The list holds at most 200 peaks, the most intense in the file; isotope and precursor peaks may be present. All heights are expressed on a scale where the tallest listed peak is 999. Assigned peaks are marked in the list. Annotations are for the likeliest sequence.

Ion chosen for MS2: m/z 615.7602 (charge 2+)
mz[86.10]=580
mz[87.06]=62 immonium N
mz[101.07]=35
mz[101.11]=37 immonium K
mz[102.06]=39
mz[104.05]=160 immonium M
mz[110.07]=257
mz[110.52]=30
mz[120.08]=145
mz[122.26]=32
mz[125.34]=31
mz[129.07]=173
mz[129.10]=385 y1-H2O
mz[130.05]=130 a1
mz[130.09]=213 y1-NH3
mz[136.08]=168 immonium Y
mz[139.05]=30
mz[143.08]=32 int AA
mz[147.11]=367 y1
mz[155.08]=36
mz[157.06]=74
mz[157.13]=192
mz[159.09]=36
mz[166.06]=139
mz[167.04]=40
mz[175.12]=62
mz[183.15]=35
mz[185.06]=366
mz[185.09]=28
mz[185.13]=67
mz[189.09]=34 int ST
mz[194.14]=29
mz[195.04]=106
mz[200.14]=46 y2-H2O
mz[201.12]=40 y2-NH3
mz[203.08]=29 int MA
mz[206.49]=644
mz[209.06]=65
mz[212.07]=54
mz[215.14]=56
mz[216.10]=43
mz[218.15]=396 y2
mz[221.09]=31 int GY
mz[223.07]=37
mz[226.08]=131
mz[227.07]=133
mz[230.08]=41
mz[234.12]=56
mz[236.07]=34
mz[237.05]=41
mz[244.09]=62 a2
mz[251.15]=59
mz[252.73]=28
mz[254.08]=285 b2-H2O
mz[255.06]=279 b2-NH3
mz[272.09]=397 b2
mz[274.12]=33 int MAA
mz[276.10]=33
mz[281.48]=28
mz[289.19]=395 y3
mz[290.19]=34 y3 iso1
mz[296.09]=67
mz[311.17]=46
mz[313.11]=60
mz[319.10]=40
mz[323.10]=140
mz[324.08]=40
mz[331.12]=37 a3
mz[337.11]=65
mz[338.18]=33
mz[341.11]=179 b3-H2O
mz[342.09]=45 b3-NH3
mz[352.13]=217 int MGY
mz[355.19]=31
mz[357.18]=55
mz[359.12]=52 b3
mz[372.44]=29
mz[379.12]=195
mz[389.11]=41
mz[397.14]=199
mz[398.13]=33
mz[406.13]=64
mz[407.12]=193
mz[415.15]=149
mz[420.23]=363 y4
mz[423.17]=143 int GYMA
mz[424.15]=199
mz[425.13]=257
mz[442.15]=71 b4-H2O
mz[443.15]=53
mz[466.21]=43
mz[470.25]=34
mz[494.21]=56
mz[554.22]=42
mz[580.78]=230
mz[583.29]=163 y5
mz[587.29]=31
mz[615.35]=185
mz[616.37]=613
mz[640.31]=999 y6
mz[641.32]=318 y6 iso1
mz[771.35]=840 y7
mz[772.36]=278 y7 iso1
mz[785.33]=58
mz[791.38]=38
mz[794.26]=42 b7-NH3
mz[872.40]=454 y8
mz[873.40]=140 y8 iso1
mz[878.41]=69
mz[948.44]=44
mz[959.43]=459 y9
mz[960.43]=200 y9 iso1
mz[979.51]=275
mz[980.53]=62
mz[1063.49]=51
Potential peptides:
- (ac)-DNSTMGYMAAK, near certain
Modified residues: acetylation on the N-terminus
Formula: C50H79N13O19S2
Calculated mass: 1229.5057 Da
Error: +0.2 ppm
Matched intensity: 52%
From protein: Heat shock protein HSP 90-alpha (HSP90AA1, P07900)
Location: 621-631
Organism: Homo sapiens

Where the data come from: Organism(s): Homo sapiens. Sample conditions: strain: OVISE; material: cultured cells; genotype: ARID1A mutant with tet-inducible wild-type ARID1A; treatment: vehicle (DMSO); time: 96 h; medium: RPMI 1640 with 10% fetal calf serum. Digestion of the proteins employed trypsin. Fragmentation method: HCD.